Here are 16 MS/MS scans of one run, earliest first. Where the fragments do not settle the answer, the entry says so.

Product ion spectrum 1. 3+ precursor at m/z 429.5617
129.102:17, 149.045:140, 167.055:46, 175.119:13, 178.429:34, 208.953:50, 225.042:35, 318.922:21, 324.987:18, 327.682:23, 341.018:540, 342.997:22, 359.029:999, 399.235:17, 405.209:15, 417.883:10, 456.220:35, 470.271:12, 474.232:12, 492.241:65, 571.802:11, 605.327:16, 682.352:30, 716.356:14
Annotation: y1 175.12, y3 405.21, y4 492.24, y5 605.33, y6 716.36, b4 399.24, b5 470.27, b7 682.35, y4-H2O 474.23
Leading candidate: KGNVATE[-18.0106]ISTER - long shot; KGNVAT[-18.0106]EISTER - long shot

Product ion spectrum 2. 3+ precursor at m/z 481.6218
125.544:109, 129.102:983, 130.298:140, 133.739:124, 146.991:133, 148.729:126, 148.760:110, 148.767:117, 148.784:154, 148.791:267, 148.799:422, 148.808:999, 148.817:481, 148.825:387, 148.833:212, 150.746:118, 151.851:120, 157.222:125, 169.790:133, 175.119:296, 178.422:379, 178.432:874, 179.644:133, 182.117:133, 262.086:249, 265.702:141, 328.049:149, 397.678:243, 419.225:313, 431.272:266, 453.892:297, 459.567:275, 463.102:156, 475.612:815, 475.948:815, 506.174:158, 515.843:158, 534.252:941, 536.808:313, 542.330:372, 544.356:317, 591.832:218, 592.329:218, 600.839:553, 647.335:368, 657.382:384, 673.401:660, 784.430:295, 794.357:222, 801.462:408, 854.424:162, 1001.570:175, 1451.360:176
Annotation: y1 175.12, y3 431.27, y4 544.36, y5 673.40, y6 801.46, y8 1001.57, y9^2 536.81, y10^2 600.84, y11^2 657.38, b5 542.33, y6-NH3 784.43, y10-H2O^2 591.83, y10-NH3^2 592.33, p-NH3^3 475.61, p-NH3^3 isotope 475.95
Leading candidate: KLQATVQELQKR as its M+1 isotope - near certain
Modified residues: none; Elemental formula: C62H112N20O19; Calculated mass: 1440.8413 Da; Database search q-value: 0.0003; Protein match: Coronin-1A (CORO1A, P31146)

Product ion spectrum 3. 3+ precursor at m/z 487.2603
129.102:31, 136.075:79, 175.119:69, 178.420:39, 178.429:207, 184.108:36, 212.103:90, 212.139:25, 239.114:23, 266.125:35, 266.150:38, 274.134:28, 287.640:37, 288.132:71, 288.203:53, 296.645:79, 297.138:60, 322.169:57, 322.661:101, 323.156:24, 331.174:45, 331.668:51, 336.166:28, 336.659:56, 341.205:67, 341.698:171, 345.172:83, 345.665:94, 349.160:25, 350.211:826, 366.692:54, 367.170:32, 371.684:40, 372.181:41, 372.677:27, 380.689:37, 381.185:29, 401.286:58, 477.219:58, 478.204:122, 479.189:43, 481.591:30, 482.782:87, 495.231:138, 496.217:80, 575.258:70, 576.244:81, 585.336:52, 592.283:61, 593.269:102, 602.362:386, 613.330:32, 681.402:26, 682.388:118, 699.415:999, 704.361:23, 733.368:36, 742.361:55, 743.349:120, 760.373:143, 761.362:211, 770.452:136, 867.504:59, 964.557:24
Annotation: y1 175.12, y2 288.20, y3 401.29, y5 602.36, y6 699.42, y6^2 350.21, y7 770.45, y8 867.50, y9 964.56, y9^2 482.78, b3 367.17, b4 496.22, b5 593.27, b5^2 297.14, b6^2 345.67, b7 761.36, b7^2 381.19, y5-NH3 585.34, y6-H2O 681.40, y6-NH3 682.39, y6-H2O^2 341.21, y6-NH3^2 341.70, b2-H2O 212.10, b3-H2O 349.16, b4-H2O 478.20, b4-NH3 479.19, b5-H2O 575.26, b5-NH3 576.24, b5-H2O^2 288.13, b6-H2O^2 336.66, b7-H2O 743.35, b7-H2O^2 372.18, a7 733.37, int. TH 239.11, int. PPA 266.15
Leading candidate: QTHQ[+0.9840]PPAPNSLIR - very likely; QTHQPPAPNSLIR as its M+1 isotope - long shot
Modified residues: deamidation on Q4; Elemental formula: C63H102N20O20; Calculated mass: 1458.7579 Da; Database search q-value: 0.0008; Protein match: Complement C1q subcomponent subunit C (C1QC, P02747)

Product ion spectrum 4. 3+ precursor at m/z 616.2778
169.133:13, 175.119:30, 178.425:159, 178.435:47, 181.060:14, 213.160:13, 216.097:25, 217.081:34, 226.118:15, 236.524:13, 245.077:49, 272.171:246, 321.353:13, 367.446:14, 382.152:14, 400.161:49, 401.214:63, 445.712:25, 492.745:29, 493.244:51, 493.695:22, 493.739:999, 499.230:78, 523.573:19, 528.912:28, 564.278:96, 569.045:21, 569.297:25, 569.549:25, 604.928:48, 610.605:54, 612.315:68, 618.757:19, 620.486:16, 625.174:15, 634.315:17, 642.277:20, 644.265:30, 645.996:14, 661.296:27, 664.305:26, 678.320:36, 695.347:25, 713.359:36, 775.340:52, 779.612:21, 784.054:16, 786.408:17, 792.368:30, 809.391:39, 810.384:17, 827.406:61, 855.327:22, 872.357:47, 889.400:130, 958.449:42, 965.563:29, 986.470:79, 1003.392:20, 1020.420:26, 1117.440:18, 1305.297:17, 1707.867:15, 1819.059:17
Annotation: y1 175.12, y2 272.17, y3 401.21, y4 564.28, y5 678.32, y6 792.37, y8 1020.42, y13^3 528.91, b3 400.16, b4 499.23, b5 612.32, b6 713.36, b7 827.41, b8 958.45, b11^2 642.28, y5-NH3 661.30, y6-NH3 775.34, y7-NH3 872.36, y8-NH3 1003.39, y9-NH3 1117.44, b3-H2O 382.15, b6-H2O 695.35, b7-H2O 809.39, b7-NH3 810.38, p-NH3^3 610.61
Leading candidate: FDHVITNMN[-17.0265]NNYEPR - toss-up; FDHVITNMNN[-17.0265]NYEPR - long shot; FDHVITNMNNN[-17.0265]YEPR - long shot

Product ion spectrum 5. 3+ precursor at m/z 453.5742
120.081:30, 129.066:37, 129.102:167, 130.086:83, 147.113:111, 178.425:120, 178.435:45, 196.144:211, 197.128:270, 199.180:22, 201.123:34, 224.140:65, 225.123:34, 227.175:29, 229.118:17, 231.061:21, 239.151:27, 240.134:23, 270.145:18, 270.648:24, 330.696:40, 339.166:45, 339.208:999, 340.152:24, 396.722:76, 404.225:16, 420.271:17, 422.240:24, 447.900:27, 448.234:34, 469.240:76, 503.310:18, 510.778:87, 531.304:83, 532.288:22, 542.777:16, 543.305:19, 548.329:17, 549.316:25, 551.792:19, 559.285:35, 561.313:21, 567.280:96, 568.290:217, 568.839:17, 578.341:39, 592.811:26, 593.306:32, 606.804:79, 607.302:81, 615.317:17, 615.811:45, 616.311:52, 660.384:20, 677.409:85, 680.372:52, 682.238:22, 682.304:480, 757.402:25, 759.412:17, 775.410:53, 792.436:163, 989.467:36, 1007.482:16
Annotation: y1 147.11, y3 422.24, y4 578.34, y5 677.41, y5^2 339.21, y6 792.44, y6^2 396.72, y8^2 510.78, y9^2 559.29, b3 339.17, b5 567.28, b6 682.30, b8^2 469.24, b9^2 542.78, b10^2 606.80, y1-H2O 129.10, y1-NH3 130.09, y4-NH3 561.31, y5-NH3 660.38, y5-NH3^2 330.70, y6-NH3 775.41, b2-H2O 224.14, b2-NH3 225.12, p-NH3^3 447.90, int. DI-CO 201.12, int. DI 229.12, int. VRFQ 531.30, immonium F 120.08, p-NH3^3 isotope 448.23, b10^2 isotope 607.30
Leading candidate: QID[-18.0106]DIDVRFQK - likely; QIDD[-18.0106]IDVRFQK - long shot
Protein match: Apolipoprotein B-100 (APOB, P04114)

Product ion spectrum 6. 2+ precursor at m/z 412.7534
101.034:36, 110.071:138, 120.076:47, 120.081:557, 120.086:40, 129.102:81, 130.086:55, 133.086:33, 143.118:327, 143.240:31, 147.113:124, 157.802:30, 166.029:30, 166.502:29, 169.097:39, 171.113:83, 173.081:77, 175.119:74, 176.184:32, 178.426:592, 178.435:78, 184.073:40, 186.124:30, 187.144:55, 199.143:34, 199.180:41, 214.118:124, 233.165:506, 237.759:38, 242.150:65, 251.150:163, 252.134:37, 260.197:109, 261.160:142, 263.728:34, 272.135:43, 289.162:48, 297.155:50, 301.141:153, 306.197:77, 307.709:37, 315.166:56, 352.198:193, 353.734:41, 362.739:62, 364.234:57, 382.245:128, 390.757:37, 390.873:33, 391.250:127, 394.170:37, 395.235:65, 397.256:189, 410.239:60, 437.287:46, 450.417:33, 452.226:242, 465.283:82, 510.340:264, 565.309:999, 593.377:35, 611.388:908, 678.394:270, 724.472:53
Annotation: y1 147.11, y2 260.20, y3 397.26, y4 510.34, y5 611.39, y5^2 306.20, y6 724.47, y6^2 362.74, b1 101.03, b2 214.12, b3 315.17, b5 565.31, b6 678.39, y1-H2O 129.10, y1-NH3 130.09, y5-H2O 593.38, y6-H2O^2 353.73, b3-H2O 297.16, b4-H2O 410.24, a2 186.12, int. LH 251.15, int. TLH 352.20, int. LHL 364.23, int. LTLH 465.28, immonium H 110.07
Leading candidate: [+43.0058]-GLTLHLK - very likely
Modified residues: carbamylation on the N-terminus; Elemental formula: C37H65N11O10; Calculated mass: 823.4916 Da; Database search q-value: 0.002; Protein match: Complement C1r subcomponent (C1R, P00736)

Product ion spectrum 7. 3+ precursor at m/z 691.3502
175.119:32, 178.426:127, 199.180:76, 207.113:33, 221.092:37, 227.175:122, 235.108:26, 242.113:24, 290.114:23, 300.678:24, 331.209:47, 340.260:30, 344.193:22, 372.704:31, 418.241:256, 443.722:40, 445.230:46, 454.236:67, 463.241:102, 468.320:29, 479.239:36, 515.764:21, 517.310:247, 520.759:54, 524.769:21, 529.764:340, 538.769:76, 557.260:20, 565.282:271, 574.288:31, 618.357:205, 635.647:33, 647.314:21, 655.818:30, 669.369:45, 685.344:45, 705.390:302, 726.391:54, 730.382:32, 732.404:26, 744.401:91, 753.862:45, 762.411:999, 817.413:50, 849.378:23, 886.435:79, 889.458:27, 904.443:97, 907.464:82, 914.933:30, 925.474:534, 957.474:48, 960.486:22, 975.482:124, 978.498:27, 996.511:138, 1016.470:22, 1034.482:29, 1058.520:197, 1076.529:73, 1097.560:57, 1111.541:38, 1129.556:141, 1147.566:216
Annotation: y1 175.12, y2 331.21, y3 418.24, y4 517.31, y5 618.36, y6 705.39, y7 762.41, y8 925.47, y8^2 463.24, y9 996.51, y10 1097.56, b2 227.18, b3 340.26, b4 468.32, b6 730.38, b7 817.41, b8 904.44, b9 975.48, b10 1076.53, b11 1147.57, y5-H2O^2 300.68, y6-H2O^2 344.19, y7-H2O 744.40, y7-H2O^2 372.70, y8-H2O 907.46, y8-H2O^2 454.24, y9-H2O 978.50, b8-H2O 886.44, b9-H2O 957.47, b10-H2O 1058.52, b11-H2O 1129.56, a2 199.18, p-H2O^3 685.34, int. AY-CO 207.11, int. YG 221.09, int. AY 235.11
Leading candidate: LLLQM[+15.9949]DSSATAYGSTVSK[+27.9949]R - very likely
Modified residues: oxidation on M5 and formylation on K18; Elemental formula: C87H146N24O32S; Calculated mass: 2071.0256 Da; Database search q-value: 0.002; Protein match: Apolipoprotein B-100 (APOB, P04114)

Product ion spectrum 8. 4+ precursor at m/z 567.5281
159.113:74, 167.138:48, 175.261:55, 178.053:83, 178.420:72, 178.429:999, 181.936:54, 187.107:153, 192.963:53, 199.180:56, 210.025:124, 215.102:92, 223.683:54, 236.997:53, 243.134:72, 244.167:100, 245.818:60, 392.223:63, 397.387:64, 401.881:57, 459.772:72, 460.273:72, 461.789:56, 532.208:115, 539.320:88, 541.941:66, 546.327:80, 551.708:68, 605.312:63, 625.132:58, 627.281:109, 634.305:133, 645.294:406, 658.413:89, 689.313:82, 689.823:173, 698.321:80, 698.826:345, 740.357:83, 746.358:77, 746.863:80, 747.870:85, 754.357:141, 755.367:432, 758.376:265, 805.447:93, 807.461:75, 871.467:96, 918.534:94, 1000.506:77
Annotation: y5 546.33, y10^2 634.31, y11^2 698.83, y12^2 755.37, b5 532.21, b6 645.29, b7 758.38, b8 871.47, b9 1000.51, y11-H2O^2 689.82, y12-H2O^2 746.36, y12-NH3^2 746.86, b6-H2O 627.28, b7-H2O 740.36, b8-CH4SO 807.46, int. EL 243.13
Leading candidate: M[+15.9949]GPTELLIEMEDW[+31.9898]KGDKVK - long shot; M[+15.9949]GPTELLIEM[+31.9898]EDWKGDKVK - long shot

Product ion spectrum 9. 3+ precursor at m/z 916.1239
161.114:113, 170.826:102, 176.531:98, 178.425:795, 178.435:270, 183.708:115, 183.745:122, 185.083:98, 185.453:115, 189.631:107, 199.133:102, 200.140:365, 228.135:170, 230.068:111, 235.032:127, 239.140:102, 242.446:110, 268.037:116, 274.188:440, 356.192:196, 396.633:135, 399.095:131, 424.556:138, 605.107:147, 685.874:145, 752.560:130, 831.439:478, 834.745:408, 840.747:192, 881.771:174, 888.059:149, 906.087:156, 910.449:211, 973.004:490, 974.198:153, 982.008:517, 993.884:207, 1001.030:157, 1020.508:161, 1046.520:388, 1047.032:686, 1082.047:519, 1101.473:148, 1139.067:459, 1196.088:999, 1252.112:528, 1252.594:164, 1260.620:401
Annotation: y2 274.19, y12^2 685.87, y14^2 831.44, y16^2 982.01, y17^2 1046.52, y18^2 1082.05, y19^2 1139.07, y20^2 1196.09, b2 228.14, b3 356.19, y16-H2O^2 973.00, a2 200.14, p-NH3^3 910.45
Leading candidate: NLQNNAEW[+15.9949]VYQGAIRQIDDIDVR - toss-up

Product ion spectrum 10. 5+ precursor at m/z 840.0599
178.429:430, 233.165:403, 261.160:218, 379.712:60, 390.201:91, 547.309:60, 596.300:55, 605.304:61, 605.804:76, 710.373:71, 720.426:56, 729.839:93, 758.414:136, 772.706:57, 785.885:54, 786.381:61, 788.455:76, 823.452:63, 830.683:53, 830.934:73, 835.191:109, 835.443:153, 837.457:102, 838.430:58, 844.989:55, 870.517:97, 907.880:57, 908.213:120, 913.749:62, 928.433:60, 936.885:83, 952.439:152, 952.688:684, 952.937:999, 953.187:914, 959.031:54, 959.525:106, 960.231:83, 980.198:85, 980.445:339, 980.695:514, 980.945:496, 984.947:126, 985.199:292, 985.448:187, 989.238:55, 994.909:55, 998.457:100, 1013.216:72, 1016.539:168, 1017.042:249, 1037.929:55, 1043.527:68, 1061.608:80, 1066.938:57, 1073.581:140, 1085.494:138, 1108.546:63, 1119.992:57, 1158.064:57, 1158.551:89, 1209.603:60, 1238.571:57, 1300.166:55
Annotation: y5 547.31, y6 710.37, y7 838.43, y8 998.46, y9 1085.49, b25^3 907.88, b26^3 936.89, b28^3 994.91, y8-H2O 980.45, b25^3 isotope 908.21
Leading candidate: FKPIRTGISPLALIKGM[+15.9949]TRPLSTLISSSQSC[+57.0215]QYTLDAK as its M+1 isotope - toss-up

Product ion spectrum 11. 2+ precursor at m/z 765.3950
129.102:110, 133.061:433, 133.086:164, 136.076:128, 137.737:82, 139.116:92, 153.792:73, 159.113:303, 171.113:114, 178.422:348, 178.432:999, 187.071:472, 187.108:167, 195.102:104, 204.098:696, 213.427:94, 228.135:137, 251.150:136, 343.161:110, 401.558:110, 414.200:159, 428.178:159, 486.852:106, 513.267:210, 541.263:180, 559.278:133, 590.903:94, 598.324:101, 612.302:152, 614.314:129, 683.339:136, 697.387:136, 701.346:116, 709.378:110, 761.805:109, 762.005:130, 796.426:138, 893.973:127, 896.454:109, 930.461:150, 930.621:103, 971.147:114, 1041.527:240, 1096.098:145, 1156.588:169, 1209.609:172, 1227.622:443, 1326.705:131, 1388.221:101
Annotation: y1 133.06, y2 204.10, b2 187.11, b6 559.28, b8 701.35, b12 1156.59, b13 1227.62, y2-NH3 187.07, b5-H2O 428.18, b6-H2O 541.26, b7-H2O 612.30, b8-H2O 683.34, b9-H2O 796.43, b13-H2O 1209.61, a2 159.11, int. GI 171.11, int. LN 228.14, int. DLN 343.16, int. DLNA 414.20
Leading candidate: SVSDGIAALDLNAVAN - very likely
Modified residues: none; Elemental formula: C64H108N18O25; Calculated mass: 1528.7733 Da; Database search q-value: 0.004; Protein match: Apolipoprotein B-100 (APOB, P04114)

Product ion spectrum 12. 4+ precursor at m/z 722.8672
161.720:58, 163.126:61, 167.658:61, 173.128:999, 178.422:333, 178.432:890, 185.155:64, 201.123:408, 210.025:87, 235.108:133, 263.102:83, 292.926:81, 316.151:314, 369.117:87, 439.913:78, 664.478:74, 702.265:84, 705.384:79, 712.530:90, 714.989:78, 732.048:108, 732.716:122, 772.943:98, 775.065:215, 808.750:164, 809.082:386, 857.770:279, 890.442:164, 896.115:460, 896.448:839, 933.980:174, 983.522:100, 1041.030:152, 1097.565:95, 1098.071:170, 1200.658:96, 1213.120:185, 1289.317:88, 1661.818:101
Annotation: y16^2 933.98, y17^2 983.52, y18^2 1041.03, y19^2 1097.57, y19^3 732.05, y20^3 775.07, y21^3 808.75, y22^3 857.77, y23^3 896.12, b2 201.12, b3 316.15, a2 173.13, int. DF-CO 235.11, int. DF 263.10, y21^3 isotope 809.08, y23^3 isotope 896.45, y19^2 isotope 1098.07
Leading candidate: SLDFTELDVAAEKIDRFM[+15.9949]QAVTGWK as its M+2 isotope - likely; SLDFTELDVAAEKIDRFMQAVTGW[+15.9949]K as its M+2 isotope - long shot
Protein match: Angiotensinogen (AGT, P01019)

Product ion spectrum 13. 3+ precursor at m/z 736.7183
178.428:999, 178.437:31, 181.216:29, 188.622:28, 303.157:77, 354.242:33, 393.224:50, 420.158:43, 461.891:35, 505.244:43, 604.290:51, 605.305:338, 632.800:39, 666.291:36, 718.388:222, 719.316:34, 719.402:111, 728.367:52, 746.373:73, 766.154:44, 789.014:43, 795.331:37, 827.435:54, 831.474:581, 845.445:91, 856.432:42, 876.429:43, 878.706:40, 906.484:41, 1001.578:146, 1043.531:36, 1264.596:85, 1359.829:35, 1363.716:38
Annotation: y3 393.22, y5 605.31, y5^2 303.16, y6 718.39, y7 831.47, y9 1001.58, y12 1363.72, b7 746.37, b8 845.45, b12 1264.60, b7-H2O 728.37, b8-H2O 827.44, int. TNM[+15.9949]G 420.16
Leading candidate: PSVSVEFVTNM[+15.9949]GIIIPDFAR - very likely
Modified residues: oxidation on M11; Elemental formula: C100H158N24O30S; Calculated mass: 2207.1296 Da; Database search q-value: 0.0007; Protein match: Apolipoprotein B-100 (APOB, P04114)

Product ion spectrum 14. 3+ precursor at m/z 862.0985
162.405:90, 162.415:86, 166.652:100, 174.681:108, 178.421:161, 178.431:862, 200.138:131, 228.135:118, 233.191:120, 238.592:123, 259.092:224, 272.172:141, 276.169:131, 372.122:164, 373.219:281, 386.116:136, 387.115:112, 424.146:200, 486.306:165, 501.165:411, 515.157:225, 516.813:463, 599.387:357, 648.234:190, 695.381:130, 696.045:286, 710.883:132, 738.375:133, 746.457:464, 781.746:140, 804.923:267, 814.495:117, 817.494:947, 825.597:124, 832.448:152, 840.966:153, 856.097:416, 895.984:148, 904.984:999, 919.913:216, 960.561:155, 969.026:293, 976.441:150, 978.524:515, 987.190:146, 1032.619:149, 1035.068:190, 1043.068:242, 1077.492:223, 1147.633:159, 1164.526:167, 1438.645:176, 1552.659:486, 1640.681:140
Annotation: y2 272.17, y3 373.22, y4 486.31, y5 599.39, y6 746.46, y7 817.49, y9 1032.62, y9^2 516.81, y10 1147.63, y12^2 710.88, y14^2 804.92, y16^2 904.98, y17^2 969.03, b3 372.12, b4 501.17, b5 648.23, b8 976.44, b9 1077.49, b10 1164.53, b13 1552.66, b16^2 919.91, y16-H2O^2 895.98, p-H2O^3 856.10, int. KA 200.14, int. EE 259.09, int. FK 276.17
Leading candidate: C[+39.9949]VEEFKSLTSC[+57.0215]LDSKAFLLTPR - likely

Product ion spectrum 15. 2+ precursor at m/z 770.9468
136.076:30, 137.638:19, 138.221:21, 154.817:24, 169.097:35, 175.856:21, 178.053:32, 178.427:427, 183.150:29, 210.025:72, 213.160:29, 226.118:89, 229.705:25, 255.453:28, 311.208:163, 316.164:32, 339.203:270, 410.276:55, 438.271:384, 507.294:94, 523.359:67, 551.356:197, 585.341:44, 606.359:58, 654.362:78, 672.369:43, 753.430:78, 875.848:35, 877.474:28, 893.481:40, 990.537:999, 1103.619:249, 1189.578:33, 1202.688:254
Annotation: y8 893.48, y9 990.54, y10 1103.62, y11 1202.69, b2 169.10, b3 226.12, b4 339.20, b5 438.27, b6 551.36, a4 311.21, a5 410.28, a6 523.36, int. IV 213.16
Leading candidate: PAGIVIPSFQALTAR - very likely
Modified residues: none; Elemental formula: C71H117N19O19; Calculated mass: 1539.8773 Da; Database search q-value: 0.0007; Protein match: Apolipoprotein B-100 (APOB, P04114)

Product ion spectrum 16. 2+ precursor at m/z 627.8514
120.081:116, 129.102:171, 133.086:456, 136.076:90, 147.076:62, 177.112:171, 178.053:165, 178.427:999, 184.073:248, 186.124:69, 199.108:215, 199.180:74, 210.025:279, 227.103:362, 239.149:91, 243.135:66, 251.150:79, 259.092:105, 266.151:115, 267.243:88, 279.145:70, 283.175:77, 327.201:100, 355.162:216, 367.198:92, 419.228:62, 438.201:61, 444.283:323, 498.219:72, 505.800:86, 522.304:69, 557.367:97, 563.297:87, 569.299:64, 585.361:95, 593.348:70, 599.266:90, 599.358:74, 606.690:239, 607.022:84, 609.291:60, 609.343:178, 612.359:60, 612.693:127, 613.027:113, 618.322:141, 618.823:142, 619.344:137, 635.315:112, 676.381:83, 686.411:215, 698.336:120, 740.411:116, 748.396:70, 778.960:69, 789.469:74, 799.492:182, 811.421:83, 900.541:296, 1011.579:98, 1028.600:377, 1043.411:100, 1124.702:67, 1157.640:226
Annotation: y4 444.28, y5 557.37, y6 686.41, y7 799.49, y8 900.54, y9 1028.60, y10 1157.64, b2 227.10, b3 355.16, b5 569.30, b6 698.34, b7 811.42, y1-H2O 129.10, y9-NH3 1011.58, y9-H2O^2 505.80, b4-H2O 438.20, a2 199.11, p-NH3^2 619.34
Leading candidate: PEQTIEIPSIK - near certain
Modified residues: none; Elemental formula: C56H95N13O19; Calculated mass: 1253.6867 Da; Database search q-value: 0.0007; Protein match: Apolipoprotein B-100 (APOB, P04114)

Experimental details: Organism: Homo sapiens. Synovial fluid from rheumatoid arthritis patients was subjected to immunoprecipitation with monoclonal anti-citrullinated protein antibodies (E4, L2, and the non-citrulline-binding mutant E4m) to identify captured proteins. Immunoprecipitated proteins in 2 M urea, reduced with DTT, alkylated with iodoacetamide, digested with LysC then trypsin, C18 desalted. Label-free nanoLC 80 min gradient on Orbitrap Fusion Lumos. Experimental condition: material: synovial fluid, immunoprecipitated; clinical group: rheumatoid arthritis. Enzymatic digestion was performed using trypsin. These are HCD spectra acquired on Orbitrap Fusion Lumos.